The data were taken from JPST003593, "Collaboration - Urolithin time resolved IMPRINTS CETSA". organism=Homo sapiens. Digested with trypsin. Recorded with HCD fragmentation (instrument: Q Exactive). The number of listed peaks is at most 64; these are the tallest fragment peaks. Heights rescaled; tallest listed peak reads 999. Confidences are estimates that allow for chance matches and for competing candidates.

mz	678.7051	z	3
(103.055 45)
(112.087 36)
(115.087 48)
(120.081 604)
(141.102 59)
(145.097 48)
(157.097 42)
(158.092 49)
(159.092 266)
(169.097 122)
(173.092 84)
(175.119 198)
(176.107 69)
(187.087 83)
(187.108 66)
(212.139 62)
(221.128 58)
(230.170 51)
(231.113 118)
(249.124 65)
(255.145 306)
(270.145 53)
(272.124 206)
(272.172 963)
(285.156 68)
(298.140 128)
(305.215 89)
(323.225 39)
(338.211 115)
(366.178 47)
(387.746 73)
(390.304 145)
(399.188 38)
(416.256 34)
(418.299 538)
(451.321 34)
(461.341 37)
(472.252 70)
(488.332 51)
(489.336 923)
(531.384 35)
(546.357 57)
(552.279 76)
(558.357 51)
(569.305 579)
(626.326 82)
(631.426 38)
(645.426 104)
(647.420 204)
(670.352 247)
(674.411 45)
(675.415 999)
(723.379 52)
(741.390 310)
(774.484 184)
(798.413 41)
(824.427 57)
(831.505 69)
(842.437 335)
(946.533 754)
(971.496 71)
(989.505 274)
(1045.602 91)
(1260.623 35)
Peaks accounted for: 175.119 y1, 272.172 y2, 472.252 y4, 569.305 y5, 285.156 y5 2+, 670.352 y6, 741.390 y7, 842.437 y8, 989.505 y9, 1260.623 y12, 418.299 b1, 489.336 b2, 675.415 b3, 774.484 b4, 831.505 b5, 946.533 b6, 1045.602 b7, 158.092 y1-NH3, 255.145 y2-NH3, 552.279 y5-NH3, 723.379 y7-H2O, 824.427 y8-H2O, 971.496 y9-H2O, 390.304 a1, 461.341 a2, 647.420 a3, 141.102 internal-PA-CO, 145.097 internal-TA-CO, 157.097 internal-VG, 169.097 internal-PA, 173.092 internal-TA, 221.128 internal-FT-CO, 231.113 internal-FT-H2O, 249.124 internal-FT, 270.145 internal-ATP, 272.124 internal-VGD, 298.140 internal-PAE, 399.188 internal-TPAE, 112.087 immonium R-NH3, 120.081 immonium F, 159.092 immonium W, 305.215 whole tag
First choice: [+304.2071]-LAWVGDVFTATPAEPR
Reliability: near certain
Mods: a TMTpro tag on the N-terminus | Chemical formula: C88[13C]7H145N21[15N]2O26 | Precursor error: +1.4 ppm | Matched intensity: 88% | Backbone bonds with an ion: 14 of 15 | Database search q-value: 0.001 | Protein: Protein PRRC2A (PRRC2A, P48634) | Residues: 789-804 | Observed mass: 2033.093 Da | Residues whose order the peaks leave open: A13-E14